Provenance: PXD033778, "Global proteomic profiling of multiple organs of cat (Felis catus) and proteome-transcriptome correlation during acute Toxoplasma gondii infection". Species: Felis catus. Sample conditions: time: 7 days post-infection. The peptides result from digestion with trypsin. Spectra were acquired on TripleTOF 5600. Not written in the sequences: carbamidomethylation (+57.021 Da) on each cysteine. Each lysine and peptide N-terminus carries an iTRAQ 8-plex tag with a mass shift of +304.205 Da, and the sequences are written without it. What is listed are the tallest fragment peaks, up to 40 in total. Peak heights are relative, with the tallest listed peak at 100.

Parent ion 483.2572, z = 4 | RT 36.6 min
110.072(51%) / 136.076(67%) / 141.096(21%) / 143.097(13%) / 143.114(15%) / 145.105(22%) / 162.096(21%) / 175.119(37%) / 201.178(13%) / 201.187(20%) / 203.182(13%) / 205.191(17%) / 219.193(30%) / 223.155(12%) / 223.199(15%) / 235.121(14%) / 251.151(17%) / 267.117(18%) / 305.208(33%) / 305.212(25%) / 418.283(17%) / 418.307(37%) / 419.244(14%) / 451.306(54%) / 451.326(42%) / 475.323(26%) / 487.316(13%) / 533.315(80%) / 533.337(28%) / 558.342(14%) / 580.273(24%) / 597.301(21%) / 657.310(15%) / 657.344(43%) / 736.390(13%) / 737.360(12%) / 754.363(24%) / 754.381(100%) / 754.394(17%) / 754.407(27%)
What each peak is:
m/z 110.072: H immonium
m/z 136.076: Y immonium
m/z 175.119: y_1
m/z 305.212: intact tag
m/z 533.315: b_2
m/z 657.344: y_7
m/z 737.360: y_8-NH3
m/z 754.381: y_8
Sequence: LDMYVLHPPAAGADR
Match probability: 0.90
Chemical formula: C79[13C]7H136N23[15N]O24S
Monoisotopic mass: 1929.0085 Da
Precursor error: -4.6 ppm
Share of listed intensity explained: 38%
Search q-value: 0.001
Protein match: Microtubule associated protein 1S (MAP1S, A0ABI8ASN9)
Organism: Felis catus
Order not shown by the fragments: L1-D2, M3-H7, P9-D14